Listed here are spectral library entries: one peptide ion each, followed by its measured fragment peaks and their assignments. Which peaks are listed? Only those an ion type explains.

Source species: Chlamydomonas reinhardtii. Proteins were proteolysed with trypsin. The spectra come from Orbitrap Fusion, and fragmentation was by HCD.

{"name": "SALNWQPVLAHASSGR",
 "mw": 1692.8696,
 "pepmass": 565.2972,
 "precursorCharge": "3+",
 "mz_array": [131.0815,159.0762,159.0918,169.1335,175.1188,197.1283,228.1338,272.1600,273.1343,301.1294,307.6534,315.1450,343.1723,386.2029,399.7138,406.2043,429.1883,477.2413,497.7747,552.7988,553.2908,559.2912,559.6199,614.3002,654.8444,685.3373,711.8635,768.4075,798.4211,897.4883,994.5425],
 "intensity_array": [269,198,275,158,231,120,177,190,141,233,167,224,120,102,185,187,120,350,908,421,532,96,313,394,244,365,287,129,252,156,999],
 "assignment": ["a2","b2","imm(W)","PV-CO internal","y1","PV internal","LN internal","b3","NW-CO internal","NW internal","y6^2","WQ internal","y7^2","b4","y8^2","y4","NWQ internal","y5","y10^2","y11-H2O^2","y11-NH3^2","precursor-H2O^3","precursor-NH3^3","y6","y12^2","y7","y13^2","y14^2","y8","y9","y10"]}
Reliability: 0.99

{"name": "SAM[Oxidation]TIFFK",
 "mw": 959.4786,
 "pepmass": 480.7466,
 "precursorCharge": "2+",
 "mz_array": [129.1022,131.0816,147.1128,159.0765,294.1815,389.1486,392.7067,401.7125,441.2494,655.3811,802.4167],
 "intensity_array": [659,999,612,396,501,367,360,340,724,416,544],
 "assignment": ["y1-H2O","a2","y1","b2","y2","b4-H2O","y6-H2O^2","y6^2","y3","y5","y6"]}
Reliability: 0.99

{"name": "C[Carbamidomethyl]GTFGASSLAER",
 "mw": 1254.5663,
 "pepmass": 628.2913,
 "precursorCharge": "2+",
 "mz_array": [175.1188,190.0638,218.0593,249.1232,301.0963,319.1068,375.1975,448.1648,619.2845,662.3459,733.3844,790.4052,937.4758,1038.5221],
 "intensity_array": [110,97,237,86,243,594,117,102,273,431,126,999,570,122],
 "assignment": ["y1","a2","b2","TF internal","b3-H2O","b3","y3","b4-H2O","precursor-H2O^2","y6","y7","y8","y9","y10"]}
Reliability: 0.99

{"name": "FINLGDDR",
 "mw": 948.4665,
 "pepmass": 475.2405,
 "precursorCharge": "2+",
 "mz_array": [120.0809,175.1188,233.1646,261.1594,273.1191,290.1456,375.2023,462.1940,575.2760,672.2960,689.3210],
 "intensity_array": [559,185,959,160,76,312,140,230,170,81,999],
 "assignment": ["imm(F)","y1","a2","b2","y2-NH3","y2","b3","y4","y5","y6-NH3","y6"]}
Reliability: 0.99